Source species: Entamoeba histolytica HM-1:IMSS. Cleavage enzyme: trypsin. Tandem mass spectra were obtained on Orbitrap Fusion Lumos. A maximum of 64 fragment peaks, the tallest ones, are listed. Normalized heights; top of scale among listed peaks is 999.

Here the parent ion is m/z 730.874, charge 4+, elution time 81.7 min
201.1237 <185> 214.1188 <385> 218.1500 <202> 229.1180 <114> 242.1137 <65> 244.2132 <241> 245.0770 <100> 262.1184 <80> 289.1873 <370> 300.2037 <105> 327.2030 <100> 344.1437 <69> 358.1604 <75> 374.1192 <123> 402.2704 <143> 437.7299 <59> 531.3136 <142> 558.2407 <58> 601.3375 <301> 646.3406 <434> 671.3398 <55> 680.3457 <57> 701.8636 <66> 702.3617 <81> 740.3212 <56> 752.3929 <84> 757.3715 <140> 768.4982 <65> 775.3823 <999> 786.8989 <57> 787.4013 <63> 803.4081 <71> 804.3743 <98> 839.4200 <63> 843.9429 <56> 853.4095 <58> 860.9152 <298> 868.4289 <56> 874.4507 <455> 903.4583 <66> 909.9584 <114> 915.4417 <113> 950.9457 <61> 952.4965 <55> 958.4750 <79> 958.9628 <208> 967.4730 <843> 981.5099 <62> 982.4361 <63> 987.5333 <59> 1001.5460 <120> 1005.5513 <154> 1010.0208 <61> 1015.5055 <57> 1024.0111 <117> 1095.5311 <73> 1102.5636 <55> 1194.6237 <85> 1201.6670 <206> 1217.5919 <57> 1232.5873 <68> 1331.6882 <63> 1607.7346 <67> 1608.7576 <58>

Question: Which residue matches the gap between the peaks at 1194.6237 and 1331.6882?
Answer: A gap of 137.0645 fits histidine (H), residue mass 137.0589.

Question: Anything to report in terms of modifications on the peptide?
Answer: No modification to report.

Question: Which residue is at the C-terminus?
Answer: Lysine, K.

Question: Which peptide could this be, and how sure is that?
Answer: NVINNFHIELHATSLDDLVEDEIAAK
Estimated probability: 99%

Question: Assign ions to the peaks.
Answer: 218.1500 y2, 289.1873 y3, 402.2704 y4, 531.3136 y5, 646.3406 y6, 775.3823 y7, 874.4507 y8, 437.7299 y8^2+, 987.5333 y9, 1102.5636 y10, 1217.5919 y11, 214.1188 b2, 327.2030 b3, 702.3617 b6, 839.4200 b7, 952.4965 b8, 1194.6237 b10, 1331.6882 b11, 701.8636 b12^2+, 752.3929 b13^2+, 909.9584 b16^2+, 967.4730 b17^2+, 1024.0111 b18^2+, 201.1237 y2-17, 757.3715 y7-18, 786.8989 b14-18^2+, 958.4750 b17-18^2+, 958.9628 b17-17^2+, 1015.5055 b18-17^2+, 229.1180 LD internal, 245.0770 ED internal, 262.1184 NF internal, 344.1437 LDD internal, 358.1604 DEI internal, 374.1192 EDE internal, 787.4013 b14-18^2+ isotope

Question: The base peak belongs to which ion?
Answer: For m/z 775.3823, the assignment is y7: the last 7 residues (EDEIAAK), charge 1+.

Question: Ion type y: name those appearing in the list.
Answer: y2, y3, y4, y5, y6, y7, y8, y9, y10 and y11.

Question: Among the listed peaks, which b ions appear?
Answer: b2, b3, b6, b7, b8, b10, b11, b12, b13, b16, b17 and b18.